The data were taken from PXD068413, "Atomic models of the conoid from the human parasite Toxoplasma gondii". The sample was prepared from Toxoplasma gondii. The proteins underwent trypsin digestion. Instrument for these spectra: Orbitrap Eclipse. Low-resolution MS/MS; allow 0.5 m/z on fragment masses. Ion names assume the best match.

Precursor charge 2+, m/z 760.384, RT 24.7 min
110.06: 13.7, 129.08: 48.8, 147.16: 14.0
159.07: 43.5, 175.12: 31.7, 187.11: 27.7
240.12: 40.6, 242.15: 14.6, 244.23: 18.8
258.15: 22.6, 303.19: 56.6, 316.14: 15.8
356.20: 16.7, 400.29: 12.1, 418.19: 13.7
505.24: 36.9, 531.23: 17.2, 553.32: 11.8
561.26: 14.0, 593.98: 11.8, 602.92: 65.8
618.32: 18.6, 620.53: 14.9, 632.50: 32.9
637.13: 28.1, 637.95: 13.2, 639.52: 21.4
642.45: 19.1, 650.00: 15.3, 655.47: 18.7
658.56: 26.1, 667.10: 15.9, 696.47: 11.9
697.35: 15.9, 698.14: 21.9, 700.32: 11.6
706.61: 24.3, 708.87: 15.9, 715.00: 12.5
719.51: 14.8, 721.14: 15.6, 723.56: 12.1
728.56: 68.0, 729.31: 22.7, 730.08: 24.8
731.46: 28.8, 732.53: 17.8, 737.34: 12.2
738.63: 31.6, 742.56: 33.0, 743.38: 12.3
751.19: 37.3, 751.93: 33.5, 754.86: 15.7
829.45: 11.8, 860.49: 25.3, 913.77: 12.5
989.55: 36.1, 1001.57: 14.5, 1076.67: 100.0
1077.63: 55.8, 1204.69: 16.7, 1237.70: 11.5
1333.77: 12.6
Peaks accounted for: 175.12: y1; 303.19: y3; 418.19: y4; 505.24: y5; 618.32: y6; 731.46: y7; 860.49: y8; 989.55: y9; 1076.67: y10; 1204.69: y11; 602.92: y11++; 1333.77: y12; 187.11: b2; 316.14: b3; 531.23: b5; 400.29: y4-H2O; 593.98: y11-H2O++; 159.07: a2; 751.19: precursor-H2O++; 732.53: y7 M+1; 1077.63: y10 M+1
Candidate: SVEKSEELLSN[Deamidated]GAR (almost certain)
Mods: deamidation on N11
Calculated mass: 1518.7526 Da
Matched intensity: 44%
Backbone bonds with an ion: 11 of 13
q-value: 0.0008
Precursor neutral mass: 1518.753 Da